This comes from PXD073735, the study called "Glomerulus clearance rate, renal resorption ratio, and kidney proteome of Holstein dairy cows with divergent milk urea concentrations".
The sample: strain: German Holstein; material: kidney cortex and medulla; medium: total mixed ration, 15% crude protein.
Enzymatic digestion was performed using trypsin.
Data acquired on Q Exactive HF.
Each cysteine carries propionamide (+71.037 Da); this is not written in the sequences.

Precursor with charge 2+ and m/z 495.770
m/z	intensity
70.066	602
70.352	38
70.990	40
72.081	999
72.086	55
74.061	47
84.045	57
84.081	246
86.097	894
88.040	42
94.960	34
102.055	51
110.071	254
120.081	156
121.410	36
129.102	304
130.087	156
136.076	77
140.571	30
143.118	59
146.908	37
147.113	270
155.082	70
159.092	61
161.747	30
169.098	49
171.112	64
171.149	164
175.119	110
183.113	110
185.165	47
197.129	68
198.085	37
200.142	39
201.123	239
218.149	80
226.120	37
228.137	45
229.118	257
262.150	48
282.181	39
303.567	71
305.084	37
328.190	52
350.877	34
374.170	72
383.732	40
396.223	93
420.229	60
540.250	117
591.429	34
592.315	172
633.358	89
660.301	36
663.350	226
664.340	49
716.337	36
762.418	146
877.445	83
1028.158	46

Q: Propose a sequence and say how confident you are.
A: LDVATAAMAK
Chance of being right: 0.99
Other contenders: none

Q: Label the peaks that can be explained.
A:
72.08: Imm-V
74.06: Imm-T
84.08: Imm-K-NH3
86.10: Imm-L/I
88.04: Imm-D
129.10: y1-H2O
130.09: y1-NH3
143.12: int(VA-CO)
147.11: y1
171.11: int(VA)
201.12: a2
218.15: y2
229.12: b2
328.19: b3
420.23: y4
592.32: y6
663.35: y7
762.42: y8
877.45: y9